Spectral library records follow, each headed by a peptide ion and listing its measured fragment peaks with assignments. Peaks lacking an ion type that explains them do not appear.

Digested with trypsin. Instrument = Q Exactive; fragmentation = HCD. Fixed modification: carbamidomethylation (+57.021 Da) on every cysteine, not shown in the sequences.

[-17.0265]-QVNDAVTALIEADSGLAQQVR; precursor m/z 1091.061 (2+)
175.119;10 y1 | 230.076;9 internal ND | 301.114;9 internal NDA | 325.151;8 b3 | 423.154;7 b4-NH3 |
440.177;98 b4 | 483.218;10 a5 | 511.214;100 b5 | 530.310;13 y4 | 601.341;17 y5 |
610.282;32 b6 | 693.322;27 b7-H2O | 764.353;41 b8-H2O | 771.455;12 y7 | 782.369;13 b8 |
858.479;57 y8 | 973.507;23 y9 | 1044.539;27 y10 | 1155.586;10 y11-H2O | 1173.592;49 y11 |
1286.682;44 y12 | 1399.760;28 y13 | 1470.804;16 y14 | 1571.851;31 y15
Posterior probability: 99%

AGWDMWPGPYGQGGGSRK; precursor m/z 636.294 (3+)
136.076;20 imm. Y | 147.113;11 y1 | 155.081;25 internal PG | 159.092;100 imm. W | 302.114;14 internal WD |
430.177;9 b4 | 503.757;31 y10^2 | 532.266;19 y11^2 | 561.309;28 y6 | 571.793;12 y12-H2O^2 |
580.793;78 y12^2 | 689.372;11 y7 | 746.394;43 y8 | 909.451;24 y9 | 1006.503;12 y10 |
1063.532;27 y11 | 1160.578;29 y12
Posterior probability: 99%

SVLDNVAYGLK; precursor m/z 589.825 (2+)
84.081;25 imm. K-NH3 | 86.097;92 imm. L/I | 87.056;13 imm. N | 129.102;17 y1-H2O | 130.086;11 y1-NH3 |
136.076;19 imm. Y | 147.113;13 y1 | 159.113;100 a2 | 187.108;35 b2 | 230.078;4 internal DN |
260.197;6 y2 | 317.219;15 y3 | 329.146;4 internal DNV | 397.211;5 b4-H2O | 400.183;9 internal DNVA |
480.280;13 y4 | 551.317;16 y5 | 650.386;6 y6 | 764.422;7 y7 | 879.453;19 y8 |
992.534;17 y9
Posterior probability: 99%

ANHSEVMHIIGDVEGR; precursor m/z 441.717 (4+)
158.092;44 a2 | 172.090;15 y3-H2O^2 | 175.119;48 y1 | 186.087;24 b2 | 215.115;14 y2-NH3 |
232.140;100 y2 | 343.170;35 y3-H2O | 361.185;70 y3 | 397.191;48 b11^3 | 445.184;19 b8-NH3^2 |
453.698;64 b8^2 | 460.251;15 y4 | 510.242;20 b9^2 | 539.230;15 b5 | 638.292;25 b6 |
769.331;29 b7
Posterior probability: 99%

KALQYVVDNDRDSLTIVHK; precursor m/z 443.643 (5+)
157.133;27 internal AL-CO | 173.128;26 internal SL-CO | 185.128;26 internal AL | 187.144;37 internal LT-CO | 201.124;69 internal SL |
212.139;27 b4-H2O^2 | 215.139;32 internal LT | 237.134;53 internal VH | 242.149;27 internal LQ | 266.161;90 y2-H2O |
284.172;85 y2 | 313.224;27 b3 | 383.239;59 y3 | 424.255;45 b4-NH3 | 441.279;46 b4 |
496.324;35 y4 | 587.321;54 b5-NH3 | 597.371;54 y5 | 604.345;87 b5 | 649.342;43 y11^2 |
706.859;100 y12^2 | 756.394;51 y13^2 | 1129.543;75 b10-NH3
Posterior probability: 99%

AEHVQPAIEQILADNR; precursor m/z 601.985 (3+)
158.093;14 y1-NH3 | 175.119;36 y1 | 199.180;16 internal IL-CO | 227.175;14 internal IL | 272.135;16 y2-NH3 |
289.162;100 y2 | 338.145;24 b3 | 367.184;27 b7^2 | 475.225;47 y4 | 565.272;51 b5 |
588.311;76 y5 | 701.393;31 y6 | 733.364;34 b7 | 829.458;15 y7 | 846.446;26 b8 |
975.495;13 b9
Posterior probability: 99%